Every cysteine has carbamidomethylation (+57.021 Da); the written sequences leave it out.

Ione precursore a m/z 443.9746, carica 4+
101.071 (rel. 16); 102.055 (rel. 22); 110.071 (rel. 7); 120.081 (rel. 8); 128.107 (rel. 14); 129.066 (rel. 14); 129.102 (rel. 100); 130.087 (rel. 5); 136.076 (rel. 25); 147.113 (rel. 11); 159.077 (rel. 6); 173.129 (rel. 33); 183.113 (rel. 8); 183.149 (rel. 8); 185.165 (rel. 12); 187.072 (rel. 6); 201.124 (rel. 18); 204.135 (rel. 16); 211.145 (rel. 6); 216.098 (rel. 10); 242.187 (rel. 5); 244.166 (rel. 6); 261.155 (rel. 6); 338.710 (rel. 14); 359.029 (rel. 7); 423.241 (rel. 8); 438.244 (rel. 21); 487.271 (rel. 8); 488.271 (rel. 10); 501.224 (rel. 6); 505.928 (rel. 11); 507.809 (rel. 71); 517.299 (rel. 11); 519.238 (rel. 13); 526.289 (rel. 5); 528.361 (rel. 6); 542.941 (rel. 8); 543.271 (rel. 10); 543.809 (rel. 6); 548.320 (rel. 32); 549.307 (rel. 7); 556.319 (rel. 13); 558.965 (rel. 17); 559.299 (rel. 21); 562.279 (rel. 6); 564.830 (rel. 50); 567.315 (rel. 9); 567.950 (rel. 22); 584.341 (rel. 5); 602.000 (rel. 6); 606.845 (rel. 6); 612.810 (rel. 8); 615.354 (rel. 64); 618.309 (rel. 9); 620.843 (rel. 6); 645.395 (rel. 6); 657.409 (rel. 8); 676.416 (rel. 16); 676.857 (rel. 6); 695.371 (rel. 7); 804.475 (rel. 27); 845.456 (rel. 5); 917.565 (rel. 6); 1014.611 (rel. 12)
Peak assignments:
m/z 101.071: a2
m/z 102.055: immonium E
m/z 129.066: b2
m/z 129.102: y1-H2O
m/z 130.087: y1-NH3
m/z 136.076: immonium Y
m/z 147.113: y1
m/z 204.135: y2
m/z 423.241: y8++
m/z 505.928: y13+++
m/z 517.299: y5
m/z 567.950: y15+++
m/z 612.810: y11++
m/z 645.395: y6
m/z 676.857: y12++
First choice: AGEYKDYTAEKAIEGK
Reliability: very strong
Competing matches: n/a
Modified residues: none; Molecular formula: C78H121N19O28; Calculated mass: 1771.8628 Da; Measured neutral mass: 1771.869 Da; Order taken from the database: D6-T8, A9-E10, A12-E14
Likely also present: VTNPLFEKRPK (3+), giving b2 201.124, y2 244.166, y4 528.361, y5 657.409, y6 804.475, y8 1014.611

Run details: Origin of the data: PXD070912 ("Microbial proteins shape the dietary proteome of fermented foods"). Sample conditions: material: tempeh; extract: SDS lysate, S-Trap tryptic peptides. Enzymatic digestion was performed using trypsin. The instrument in this experiment was Orbitrap Exploris 480; ions were fragmented by HCD.